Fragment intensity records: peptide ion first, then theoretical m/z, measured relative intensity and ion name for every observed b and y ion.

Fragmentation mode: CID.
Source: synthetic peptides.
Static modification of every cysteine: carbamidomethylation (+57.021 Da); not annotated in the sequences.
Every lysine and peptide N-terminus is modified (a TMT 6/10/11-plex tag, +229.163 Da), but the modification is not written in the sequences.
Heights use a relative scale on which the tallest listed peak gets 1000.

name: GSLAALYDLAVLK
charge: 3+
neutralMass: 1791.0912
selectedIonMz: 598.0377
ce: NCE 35
mz: [376.276, 444.292, 487.308, 489.360, 558.345, 588.428, 629.382, 653.403, 659.465, 709.945, 742.466, 1020.556]
y: [1000, 49, 16, 656, 33, 279, 66, 295, 66, 311, 98, 115]
label: ["y1", "y6++", "b3", "y2", "b4", "y3", "b5", "y10++", "y4", "y11++", "b6", "b8"]

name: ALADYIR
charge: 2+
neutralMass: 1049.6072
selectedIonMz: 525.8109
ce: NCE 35
mz: [175.119, 301.207, 414.291, 451.266, 485.328, 566.293, 600.355, 637.330, 750.414, 763.419, 876.503]
y: [90, 60, 50, 870, 50, 20, 1000, 40, 70, 260, 150]
label: ["y1", "b1", "b2", "y3", "b3", "y4", "b4", "y5", "y6", "b5", "b6"]

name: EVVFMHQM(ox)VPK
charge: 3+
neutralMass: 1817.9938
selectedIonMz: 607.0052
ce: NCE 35
mz: [237.168, 359.213, 376.276, 424.249, 473.328, 486.762, 492.779, 550.792, 557.350, 558.299, 572.397, 624.309, 631.833, 673.844, 704.418, 719.432, 730.901, 835.459, 847.491, 972.517]
y: [24, 24, 85, 37, 1000, 183, 122, 524, 49, 37, 159, 537, 24, 342, 98, 171, 37, 232, 49, 122]
label: ["y2++", "b1", "y1", "y5++", "y2", "b6++", "y6++", "b7++", "b3", "y7++", "y3", "b8++", "y8++", "b9++", "b4", "y4", "y10++", "b5", "y5", "b6"]

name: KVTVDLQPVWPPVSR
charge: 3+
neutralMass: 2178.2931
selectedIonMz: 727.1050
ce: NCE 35
mz: [278.166, 294.218, 343.752, 394.276, 443.810, 458.272, 469.266, 501.323, 533.296, 555.325, 557.865, 587.428, 589.838, 621.895, 647.351, 670.421, 686.497, 696.885, 719.955, 741.404, 787.544, 796.943, 812.995, 840.473, 861.521, 886.613, 910.048, 937.525, 959.582, 1001.640, 1003.098, 1065.584, 1114.724, 1178.668, 1242.782, 1293.695, 1493.811]
y: [20, 10, 80, 50, 50, 40, 70, 590, 10, 360, 260, 40, 10, 1000, 20, 100, 50, 50, 100, 180, 20, 10, 120, 40, 20, 20, 20, 690, 10, 50, 60, 50, 40, 120, 130, 20, 10]
label: ["y5++", "b1++", "b2++", "b3++", "b4++", "y4", "y8++", "b5++", "y9++", "y5", "b6++", "b1", "y10++", "b7++", "y11++", "b8++", "b2", "y12++", "b9++", "y6", "b3", "y14++", "b10++", "y7", "b11++", "b4", "b12++", "y8", "b13++", "b5", "b14++", "y9", "b6", "y10", "b7", "y11", "y13"]

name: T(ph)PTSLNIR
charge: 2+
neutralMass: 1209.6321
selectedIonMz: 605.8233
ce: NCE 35
mz: [175.119, 288.203, 402.246, 411.184, 515.330, 800.462, 923.444, 1036.528]
y: [20, 10, 10, 400, 30, 1000, 20, 20]
label: ["y1", "y2", "y3", "b1", "y4", "y7", "b6", "b7"]

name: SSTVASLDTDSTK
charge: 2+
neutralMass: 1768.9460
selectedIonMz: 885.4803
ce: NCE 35
mz: [317.202, 376.276, 404.234, 477.323, 504.774, 505.282, 564.355, 604.350, 675.387, 679.382, 762.419, 780.430, 875.504, 895.457, 990.531, 1008.541, 1091.578, 1095.573, 1166.610, 1206.605, 1265.679, 1293.637, 1366.726, 1394.685, 1453.758]
y: [50, 150, 70, 110, 10, 220, 1000, 340, 320, 70, 230, 690, 60, 180, 660, 150, 60, 350, 370, 740, 140, 40, 70, 50, 60]
label: ["b1", "y1", "b2", "y2", "y7++", "b3", "y3", "b4", "b5", "y4", "b6", "y5", "b7", "y6", "b8", "y7", "b9", "y8", "y9", "b10", "y10", "b11", "y11", "b12", "y12"]

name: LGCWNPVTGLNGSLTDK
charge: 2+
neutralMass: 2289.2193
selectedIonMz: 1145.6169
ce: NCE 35
mz: [343.254, 376.276, 400.276, 491.303, 560.306, 592.350, 705.434, 715.906, 746.386, 792.466, 849.488, 860.429, 945.983, 957.481, 963.531, 1056.550, 1076.615, 1133.636, 1157.598, 1214.619, 1234.684, 1327.703, 1333.752, 1430.805, 1441.746, 1498.767, 1544.848, 1585.799, 1698.884, 1730.927, 1799.931, 1890.958, 1914.958, 1947.980]
y: [30, 360, 40, 50, 150, 110, 80, 20, 180, 60, 230, 1000, 50, 90, 290, 370, 90, 200, 120, 90, 390, 190, 40, 670, 140, 40, 150, 50, 50, 40, 40, 20, 310, 70]
label: ["b1", "y1", "b2", "y2", "b3", "y3", "y4", "y12++", "b4", "y5", "y6", "b5", "y15++", "b6", "y7", "b7", "y8", "y9", "b8", "b9", "y10", "b10", "y11", "y12", "b11", "b12", "y13", "b13", "b14", "y14", "b15", "y15", "b16", "y16"]

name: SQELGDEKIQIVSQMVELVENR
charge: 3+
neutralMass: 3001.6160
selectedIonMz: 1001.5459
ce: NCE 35
mz: [289.162, 317.202, 418.204, 429.738, 445.261, 517.273, 559.287, 574.303, 602.803, 630.357, 652.337, 673.372, 687.387, 708.879, 729.914, 744.409, 759.400, 793.943, 829.451, 850.485, 858.468, 859.436, 900.019, 943.535, 988.478, 989.508, 1007.565, 1072.601, 1073.085, 1117.567, 1122.619, 1130.114, 1158.625, 1187.140, 1204.599, 1215.167, 1243.682, 1279.688, 1293.217, 1303.667, 1343.718, 1345.736, 1357.738, 1414.759, 1416.752, 1458.820, 1544.810, 1586.879, 1657.894, 1799.031]
y: [32, 32, 65, 32, 65, 65, 32, 194, 97, 290, 32, 516, 258, 32, 355, 97, 355, 903, 129, 968, 290, 936, 936, 452, 194, 419, 194, 1000, 807, 226, 226, 161, 226, 548, 355, 258, 226, 129, 290, 355, 161, 129, 323, 194, 355, 65, 161, 32, 32, 32]
label: ["y2", "b1", "y3", "y7++", "b2", "y4", "y9++", "b3", "y10++", "y5", "y11++", "b8++", "b4", "y12++", "b9++", "b5", "y6", "b10++", "y14++", "b11++", "y7", "b6", "b12++", "b13++", "b7", "y8", "b14++", "y16++", "b15++", "y9", "b16++", "y17++", "y18++", "b17++", "y10", "y19++", "b18++", "y20++", "b19++", "y11", "y21++", "b8", "b20++", "b21++", "y12", "b9", "y13", "b10", "y14", "b12"]

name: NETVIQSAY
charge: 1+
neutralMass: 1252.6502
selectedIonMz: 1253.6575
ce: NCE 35
mz: [473.256, 574.303, 673.372, 786.456, 914.514, 1001.547, 1072.584]
y: [170, 360, 790, 890, 1000, 640, 740]
label: ["b2", "b3", "b4", "b5", "b6", "b7", "b8"]

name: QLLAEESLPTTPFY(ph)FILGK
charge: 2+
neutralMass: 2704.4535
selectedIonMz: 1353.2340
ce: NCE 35
mz: [376.276, 433.297, 471.313, 546.381, 584.397, 655.434, 659.465, 697.870, 748.394, 784.477, 806.534, 896.978, 913.519, 961.499, 1000.551, 1026.021, 1049.563, 1061.539, 1113.635, 1118.081, 1196.632, 1210.688, 1293.685, 1311.736, 1394.732, 1412.783, 1495.780, 1509.836, 1592.833, 1656.905, 1705.917, 1792.949, 1899.934, 1921.991]
y: [20, 20, 340, 80, 230, 170, 70, 50, 30, 300, 140, 260, 370, 120, 450, 160, 170, 230, 690, 70, 250, 160, 550, 330, 230, 210, 230, 50, 1000, 40, 100, 170, 60, 30]
label: ["y1", "y2", "b2", "y3", "b3", "b4", "y4", "y9++", "y10++", "b5", "y5", "y13++", "b6", "y14++", "b7", "y15++", "y6", "y16++", "b8", "y17++", "y7", "b9", "y8", "b10", "y9", "b11", "y10", "b12", "y11", "b13", "y12", "y13", "b14", "y14"]

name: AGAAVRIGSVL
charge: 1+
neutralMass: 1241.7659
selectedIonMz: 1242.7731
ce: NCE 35
mz: [358.229, 429.266, 500.303, 599.371, 644.409, 743.477, 755.473, 814.515, 868.557, 885.552, 925.578, 942.573, 1012.610, 1111.678]
y: [30, 290, 450, 370, 60, 100, 310, 80, 80, 100, 100, 220, 190, 1000]
label: ["b2", "b3", "b4", "b5", "y6", "y7", "b6", "y8", "b7", "y9", "b8", "y10", "b9", "b10"]

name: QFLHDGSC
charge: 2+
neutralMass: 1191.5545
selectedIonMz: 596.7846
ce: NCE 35
mz: [179.048, 266.081, 323.102, 358.229, 378.224, 435.737, 438.129, 464.248, 505.297, 507.764, 575.188, 618.381, 688.272, 755.440, 835.340, 870.467, 927.489, 1014.521]
y: [70, 60, 40, 60, 120, 380, 130, 460, 130, 1000, 420, 390, 50, 460, 20, 160, 40, 30]
label: ["y1", "y2", "y3", "b1", "b4++", "b5++", "y4", "b6++", "b2", "b7++", "y5", "b3", "y6", "b4", "y7", "b5", "b6", "b7"]

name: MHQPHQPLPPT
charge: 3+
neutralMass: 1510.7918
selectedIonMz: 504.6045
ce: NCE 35
mz: [217.118, 314.171, 430.724, 494.753, 498.270, 599.821, 626.328, 648.348]
y: [40, 200, 10, 50, 30, 1000, 10, 110]
label: ["y2", "y3", "b5++", "b6++", "b2", "b8++", "b3", "b9++"]